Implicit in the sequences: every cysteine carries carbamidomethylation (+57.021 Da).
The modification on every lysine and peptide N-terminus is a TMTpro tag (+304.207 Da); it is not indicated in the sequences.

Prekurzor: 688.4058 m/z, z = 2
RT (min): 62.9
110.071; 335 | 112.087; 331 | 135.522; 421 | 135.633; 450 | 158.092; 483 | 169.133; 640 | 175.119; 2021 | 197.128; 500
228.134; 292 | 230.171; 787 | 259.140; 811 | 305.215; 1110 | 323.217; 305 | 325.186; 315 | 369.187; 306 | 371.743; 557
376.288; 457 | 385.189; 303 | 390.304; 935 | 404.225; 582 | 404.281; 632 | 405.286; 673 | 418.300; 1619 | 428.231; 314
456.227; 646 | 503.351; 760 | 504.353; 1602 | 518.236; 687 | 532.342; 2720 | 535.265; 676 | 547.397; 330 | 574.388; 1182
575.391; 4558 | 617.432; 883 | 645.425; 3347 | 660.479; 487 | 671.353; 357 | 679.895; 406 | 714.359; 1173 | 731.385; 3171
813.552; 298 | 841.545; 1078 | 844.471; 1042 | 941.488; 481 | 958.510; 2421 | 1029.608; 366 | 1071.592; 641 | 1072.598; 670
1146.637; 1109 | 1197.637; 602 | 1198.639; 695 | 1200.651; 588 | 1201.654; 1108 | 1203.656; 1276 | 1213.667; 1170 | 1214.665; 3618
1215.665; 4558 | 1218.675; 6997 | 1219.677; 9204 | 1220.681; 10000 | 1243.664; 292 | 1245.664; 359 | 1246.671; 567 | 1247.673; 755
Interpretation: LNLPVMGATR
ID confidence: almost certain, 99%
Runners-up: none
Molecular formula: C54[13C]7H107N15[15N]2O16S; Error: -0.5 ppm; Bonds covered: 7 of 9; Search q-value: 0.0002; Source protein: Proline/serine-rich coiled-coil protein 1 (PSRC1, Q6PGN9); Taxon: Homo sapiens; Neutral mass: 1374.797 Da
Ions assigned: y1 at 175.12; y4 at 404.23; y5 at 535.27; y7 at 731.39; y8 at 844.47; y9 at 958.51; b1 at 418.30; b2 at 532.34; b3 at 645.43; b5 at 841.55; b7 at 1029.61; y1-NH3 at 158.09; y2-NH3 at 259.14; y5-NH3 at 518.24; y7-NH3 at 714.36; y9-NH3 at 941.49; a1 at 390.30; a3 at 617.43; a5 at 813.55; parent-NH3^2+ at 679.90; NLP internal at 325.19; PVMG internal at 385.19; PVMGA internal at 456.23; imm R-NH3 at 112.09; intact tag at 305.22

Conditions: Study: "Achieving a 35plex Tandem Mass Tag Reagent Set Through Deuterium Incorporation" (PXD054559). organism=Homo sapiens. Sample details: material: cells. The peptides result from digestion with trypsin. Fragmentation mode: HCD.